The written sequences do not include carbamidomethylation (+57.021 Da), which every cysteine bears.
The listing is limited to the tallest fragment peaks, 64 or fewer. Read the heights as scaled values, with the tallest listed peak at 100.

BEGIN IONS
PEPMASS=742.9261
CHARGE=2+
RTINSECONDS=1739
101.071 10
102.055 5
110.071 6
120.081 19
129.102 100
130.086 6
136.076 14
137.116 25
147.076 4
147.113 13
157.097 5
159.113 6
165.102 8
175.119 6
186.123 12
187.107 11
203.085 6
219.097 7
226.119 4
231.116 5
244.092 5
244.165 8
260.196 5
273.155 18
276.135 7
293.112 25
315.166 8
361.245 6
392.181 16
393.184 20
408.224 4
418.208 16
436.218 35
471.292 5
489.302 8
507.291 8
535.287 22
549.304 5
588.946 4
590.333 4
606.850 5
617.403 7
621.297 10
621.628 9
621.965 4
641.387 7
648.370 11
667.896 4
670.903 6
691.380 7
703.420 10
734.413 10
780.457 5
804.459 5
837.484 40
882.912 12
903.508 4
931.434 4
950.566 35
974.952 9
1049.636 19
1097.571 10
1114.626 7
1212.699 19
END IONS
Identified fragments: 147.113 [y1+] | 260.196 [y2+] | 361.245 [y3+] | 489.302 [y4+] | 617.403 [y5+] | 780.457 [y6+] | 837.484 [y7+] | 950.566 [y8+] | 1049.636 [y9+] | 1212.699 [y10+] | 606.850 [y10++] | 670.903 [y11++] | 273.155 [b3+] | 436.218 [b4+] | 535.287 [b5+] | 648.370 [b6+] | 129.102 [y1-H2O+] | 130.086 [y1-NH3+] | 471.292 [y4-H2O+] | 418.208 [b4-H2O+] | 408.224 [a4+] | 507.291 [a5+] | 734.413 [precursor-NH3++] | 186.123 [GK internal] | 101.071 [immonium Q] | 136.076 [immonium Y]
Leading candidate: SGKYVLGYKQTLK
Estimated confidence: very strong, 99%
Bonds covered: 11 of 12 | From protein: Large ribosomal subunit protein eL30 (RPL30, P62888) | Position in protein: 24-36 | Protein's organism: Homo sapiens | Observed mass: 1483.838 Da | Residues the ladder does not order: S1-G2

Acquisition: Taxonomy: Homo sapiens. Enzyme: trypsin. For these spectra the fragmentation method was HCD.